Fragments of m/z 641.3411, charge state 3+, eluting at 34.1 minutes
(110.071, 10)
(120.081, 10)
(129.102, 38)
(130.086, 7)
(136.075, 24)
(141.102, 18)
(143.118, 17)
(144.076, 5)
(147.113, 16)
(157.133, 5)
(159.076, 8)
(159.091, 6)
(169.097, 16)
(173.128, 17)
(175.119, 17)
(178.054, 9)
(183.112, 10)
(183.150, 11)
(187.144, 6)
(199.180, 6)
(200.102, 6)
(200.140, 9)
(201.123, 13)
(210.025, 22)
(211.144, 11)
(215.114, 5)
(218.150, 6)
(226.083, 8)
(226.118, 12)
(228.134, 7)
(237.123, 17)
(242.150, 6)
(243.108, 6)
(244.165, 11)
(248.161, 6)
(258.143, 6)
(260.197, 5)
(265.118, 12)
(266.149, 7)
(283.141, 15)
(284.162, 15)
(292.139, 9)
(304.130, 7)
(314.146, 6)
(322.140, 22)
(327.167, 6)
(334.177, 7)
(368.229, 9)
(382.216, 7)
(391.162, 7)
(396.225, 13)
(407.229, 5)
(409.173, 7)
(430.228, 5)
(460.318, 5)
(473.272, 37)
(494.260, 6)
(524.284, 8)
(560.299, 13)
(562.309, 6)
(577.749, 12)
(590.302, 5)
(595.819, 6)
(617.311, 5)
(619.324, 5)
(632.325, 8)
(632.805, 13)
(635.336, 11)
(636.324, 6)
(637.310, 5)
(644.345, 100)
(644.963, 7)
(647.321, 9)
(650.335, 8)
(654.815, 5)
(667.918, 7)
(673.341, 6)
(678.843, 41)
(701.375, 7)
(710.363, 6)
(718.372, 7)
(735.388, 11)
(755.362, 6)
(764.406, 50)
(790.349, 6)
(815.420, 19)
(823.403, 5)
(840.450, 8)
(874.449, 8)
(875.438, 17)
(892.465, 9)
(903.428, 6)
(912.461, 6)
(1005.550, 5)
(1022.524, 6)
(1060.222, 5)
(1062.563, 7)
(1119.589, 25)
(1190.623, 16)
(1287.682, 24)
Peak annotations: 147.113 is y_1 +K, 248.161 is y_2 +T, 473.272 is y_4 +PQ, 334.177 is y_5++ +H(cam), 764.406 is y_6 +P, 892.465 is y_7 +Q, 1005.550 is y_8 +I, 1062.563 is y_9 +G, 1119.589 is y_10 +G, 560.299 is y_10++, 1190.623 is y_11 +A, 595.819 is y_11++, 1287.682 is y_12 +P, 644.345 is y_12++, 201.123 is b_2 +IS, 635.336 is b_6, 129.102 is y_1-H2O, 130.086 is y_1-NH3, 228.134 is y_4-H2O++, 874.449 is y_7-H2O, 875.438 is y_7-NH3, 183.112 is b_2-H2O, 284.162 is b_3-H2O, 173.128 is a_2, 141.102 is int PA-CO, 169.097 is int PA, 183.150 is int LP-CO, 211.144 is int LP, 226.118 is int QP, 237.123 is int TY-CO, 242.150 is int IQ, 265.118 is int TY, 283.141 is int PAGG, 292.139 is int PH(cam), 304.130 is int TYG-H2O, 322.140 is int TYG, 327.167 is int PQT, 396.225 is int GIQP, 409.173 is int STYG, 524.284 is int PAGGIQ, 110.071 is immonium H, 136.075 is immonium Y
Peptide candidates:
1) ISTYGLPAGGIQPH(cam)PQTK: 90%
Calculated mass: 1921.0058 Da | Error: -2.2 ppm | Backbone bonds with an ion: 12 of 17 | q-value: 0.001 | Protein's organism: Mus musculus | Neutral mass: 1921.001 Da | Residues whose order the peaks leave open: I1-S2, T3-L6, P15-Q16

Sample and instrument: Sample source (organism): Mus musculus. Sample conditions: material: keratinocytes; genotype: Cre-inducible TurboID-MAP3K1 transgenic. Proteolytic enzyme: trypsin. Data were collected with HCD fragmentation on Orbitrap Eclipse.